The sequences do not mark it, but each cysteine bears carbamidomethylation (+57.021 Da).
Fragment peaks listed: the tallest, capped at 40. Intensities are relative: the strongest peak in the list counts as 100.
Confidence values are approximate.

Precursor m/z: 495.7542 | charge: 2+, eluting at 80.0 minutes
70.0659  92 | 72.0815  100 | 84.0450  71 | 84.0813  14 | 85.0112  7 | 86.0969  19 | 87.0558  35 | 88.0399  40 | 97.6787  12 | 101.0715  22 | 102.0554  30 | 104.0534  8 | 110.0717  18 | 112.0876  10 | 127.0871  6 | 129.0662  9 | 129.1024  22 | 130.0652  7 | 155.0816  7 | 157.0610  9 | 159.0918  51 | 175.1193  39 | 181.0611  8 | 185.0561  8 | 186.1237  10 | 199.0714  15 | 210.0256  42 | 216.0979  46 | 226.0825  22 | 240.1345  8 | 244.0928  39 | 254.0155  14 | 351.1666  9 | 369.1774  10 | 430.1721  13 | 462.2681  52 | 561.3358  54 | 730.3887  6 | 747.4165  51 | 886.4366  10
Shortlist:
- NEWVSSLR - 0.99
Formula: C43H67N13O14
Error: +0.8 ppm
Cleavages seen: 4 of 7
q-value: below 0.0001
From protein: Uncharacterized protein (LtaPh_3437000, A0A640KTJ0)
Residues: 16-23
Species: Leishmania tarentolae
Measured neutral mass: 989.494 Da
Stretches of unproven order: N1-E2, S5-L7
Explained peaks: y1 175.12, y4 462.27, y5 561.34, y6 747.42, b2 244.09, b3 430.17, y6-NH3 730.39, b2-H2O 226.08, a1 87.06, a2 216.10, imm(V) 72.08, imm(E-H2O) 84.05, imm(L/I) 86.10, imm(E) 102.06, imm(R-NH3) 112.09, imm(W) 159.09

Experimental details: Species in the dataset: Leishmania tarentolae and Trypanosoma cruzi cruzi. For digestion, trypsin was used. Data were collected with HCD fragmentation on Q Exactive.